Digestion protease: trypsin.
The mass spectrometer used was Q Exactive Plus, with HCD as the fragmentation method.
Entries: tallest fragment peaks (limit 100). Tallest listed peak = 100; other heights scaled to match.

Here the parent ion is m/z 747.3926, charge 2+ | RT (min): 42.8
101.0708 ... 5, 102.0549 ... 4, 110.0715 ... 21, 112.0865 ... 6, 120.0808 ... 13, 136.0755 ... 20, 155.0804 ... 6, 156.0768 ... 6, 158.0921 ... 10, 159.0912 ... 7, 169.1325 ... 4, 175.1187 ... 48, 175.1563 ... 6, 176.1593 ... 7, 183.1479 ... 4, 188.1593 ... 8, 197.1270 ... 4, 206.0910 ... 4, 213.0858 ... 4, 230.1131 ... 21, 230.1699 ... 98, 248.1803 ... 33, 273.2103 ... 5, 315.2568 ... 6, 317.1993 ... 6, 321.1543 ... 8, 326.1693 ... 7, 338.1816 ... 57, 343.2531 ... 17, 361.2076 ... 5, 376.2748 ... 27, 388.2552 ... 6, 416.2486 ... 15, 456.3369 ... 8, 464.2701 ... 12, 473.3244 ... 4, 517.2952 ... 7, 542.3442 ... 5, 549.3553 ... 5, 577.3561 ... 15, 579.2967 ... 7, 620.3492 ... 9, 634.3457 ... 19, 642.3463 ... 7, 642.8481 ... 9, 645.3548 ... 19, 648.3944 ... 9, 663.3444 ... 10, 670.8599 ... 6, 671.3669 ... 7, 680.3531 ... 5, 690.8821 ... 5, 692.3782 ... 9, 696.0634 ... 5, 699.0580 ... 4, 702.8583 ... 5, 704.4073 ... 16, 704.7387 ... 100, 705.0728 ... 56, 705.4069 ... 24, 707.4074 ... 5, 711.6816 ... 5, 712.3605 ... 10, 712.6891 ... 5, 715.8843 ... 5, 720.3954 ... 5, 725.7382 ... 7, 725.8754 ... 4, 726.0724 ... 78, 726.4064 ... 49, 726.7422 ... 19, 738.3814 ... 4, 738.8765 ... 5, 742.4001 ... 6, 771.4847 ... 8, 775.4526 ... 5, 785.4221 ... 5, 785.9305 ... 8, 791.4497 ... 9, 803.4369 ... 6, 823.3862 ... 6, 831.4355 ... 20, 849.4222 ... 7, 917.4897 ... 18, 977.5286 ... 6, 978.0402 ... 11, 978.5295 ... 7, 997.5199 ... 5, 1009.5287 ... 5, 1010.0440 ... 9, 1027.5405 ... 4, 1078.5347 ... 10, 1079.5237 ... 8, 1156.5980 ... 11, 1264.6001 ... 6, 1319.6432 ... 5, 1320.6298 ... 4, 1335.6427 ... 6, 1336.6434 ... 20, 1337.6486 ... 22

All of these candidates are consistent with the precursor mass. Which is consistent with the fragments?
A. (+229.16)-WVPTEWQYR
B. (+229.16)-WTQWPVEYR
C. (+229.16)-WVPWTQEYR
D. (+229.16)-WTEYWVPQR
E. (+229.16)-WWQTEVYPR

B

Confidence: 0.99
Annotation: 101.0708 -> Imm-Q, 102.0549 -> Imm-E, 112.0865 -> Imm-R-NH3, 136.0755 -> Imm-Y, 158.0921 -> y1-NH3, 159.0912 -> Imm-W, 175.1187 -> y1, 230.1699 -> cleaved tag, 321.1543 -> y2-NH3, 326.1693 -> int(PVE), 338.1816 -> y2, 388.2552 -> a1, 416.2486 -> b1, 517.2952 -> b2, 645.3548 -> b3, 663.3444 -> y5, 738.3814 -> precursor-H2O^2, 738.8765 -> precursor-NH3^2, 803.4369 -> a4, 831.4355 -> b4, 849.4222 -> y6, 1078.5347 -> y8, 1156.5980 -> b7